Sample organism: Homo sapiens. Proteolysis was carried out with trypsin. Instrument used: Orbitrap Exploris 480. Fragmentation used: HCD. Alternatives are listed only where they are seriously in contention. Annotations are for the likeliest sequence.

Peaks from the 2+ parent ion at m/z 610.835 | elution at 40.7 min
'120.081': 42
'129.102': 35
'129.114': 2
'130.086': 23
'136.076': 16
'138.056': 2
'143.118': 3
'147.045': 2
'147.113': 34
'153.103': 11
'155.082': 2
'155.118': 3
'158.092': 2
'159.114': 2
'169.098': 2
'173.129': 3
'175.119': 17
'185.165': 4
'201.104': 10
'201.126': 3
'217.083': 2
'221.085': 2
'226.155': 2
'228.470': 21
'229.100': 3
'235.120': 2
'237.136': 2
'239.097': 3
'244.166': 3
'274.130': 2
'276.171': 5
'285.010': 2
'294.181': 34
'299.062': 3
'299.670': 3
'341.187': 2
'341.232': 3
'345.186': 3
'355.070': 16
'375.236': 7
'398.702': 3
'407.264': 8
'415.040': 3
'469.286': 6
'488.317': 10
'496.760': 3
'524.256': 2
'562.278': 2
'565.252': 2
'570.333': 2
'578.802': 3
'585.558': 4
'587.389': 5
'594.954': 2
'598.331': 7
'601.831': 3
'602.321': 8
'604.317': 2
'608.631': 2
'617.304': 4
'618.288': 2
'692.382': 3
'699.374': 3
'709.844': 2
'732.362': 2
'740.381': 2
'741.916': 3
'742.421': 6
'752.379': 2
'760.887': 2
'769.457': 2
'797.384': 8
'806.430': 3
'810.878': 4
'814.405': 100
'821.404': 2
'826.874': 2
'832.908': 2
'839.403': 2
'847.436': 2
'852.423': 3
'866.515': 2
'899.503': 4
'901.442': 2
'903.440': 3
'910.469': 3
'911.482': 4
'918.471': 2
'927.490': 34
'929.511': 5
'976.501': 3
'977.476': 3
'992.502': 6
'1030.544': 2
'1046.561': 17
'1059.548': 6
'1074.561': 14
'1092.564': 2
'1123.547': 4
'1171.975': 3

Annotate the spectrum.
F immonium 120.081, y1-18 129.102, a1 129.114, y1-17 130.086, y1 147.113, int(TD) 217.083, y2-18 276.171, y2 294.181, b5^2 299.670, b6-18^2 341.187, b3 341.232, b7-18^2 398.702, y3 407.264, b4 469.286, a5 570.333, b5 598.331, precursor-18^2 601.831, precursor-17^2 602.321, b6 699.374, y6 752.379, b7-17 797.384, b7 814.405, b8-17 910.469, b8 927.490, y9-18 1046.561, b9 1074.561

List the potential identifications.
- RLAQETDIFK [99%]

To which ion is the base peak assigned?
m/z: 814.405 | Ion: b7 | Description: the first 7 residues (RLAQETD), charge 1+